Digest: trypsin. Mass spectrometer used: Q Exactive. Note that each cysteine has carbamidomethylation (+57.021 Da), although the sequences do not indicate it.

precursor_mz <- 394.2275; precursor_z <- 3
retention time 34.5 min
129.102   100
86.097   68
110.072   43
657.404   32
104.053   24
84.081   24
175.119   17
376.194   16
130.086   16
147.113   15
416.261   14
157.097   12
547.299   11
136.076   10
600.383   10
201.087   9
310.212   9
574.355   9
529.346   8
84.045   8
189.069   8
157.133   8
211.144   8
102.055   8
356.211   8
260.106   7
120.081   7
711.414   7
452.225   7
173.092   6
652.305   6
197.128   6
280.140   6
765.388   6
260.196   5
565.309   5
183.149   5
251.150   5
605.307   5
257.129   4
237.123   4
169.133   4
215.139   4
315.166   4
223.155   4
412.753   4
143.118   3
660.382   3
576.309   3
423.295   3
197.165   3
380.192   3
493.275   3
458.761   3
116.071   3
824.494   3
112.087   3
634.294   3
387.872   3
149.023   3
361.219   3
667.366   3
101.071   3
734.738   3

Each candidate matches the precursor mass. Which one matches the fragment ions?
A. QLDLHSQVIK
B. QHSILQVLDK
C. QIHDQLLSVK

A = QLDLHSQVIK. Count of matched b and y ions: 7 for A, 1 for B and 1 for C.

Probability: 0.99
What each peak is:
147.11  y1
260.20  y2
574.36  y5
711.41  y6
356.21  y6++
824.49  y7
412.75  y7++
129.10  y1-H2O
130.09  y1-NH3
101.07  a1
315.17  internal-SQV
452.23  internal-HSQV
84.05  imm Q-NH3
84.08  imm K-NH3
86.10  imm L/I
110.07  imm H
Another precursor seems to contribute: HEILLSQSVR (3+, m/z 394.56): y1 175.12, y3 361.22, b3 380.19, b4 493.28, y5 576.31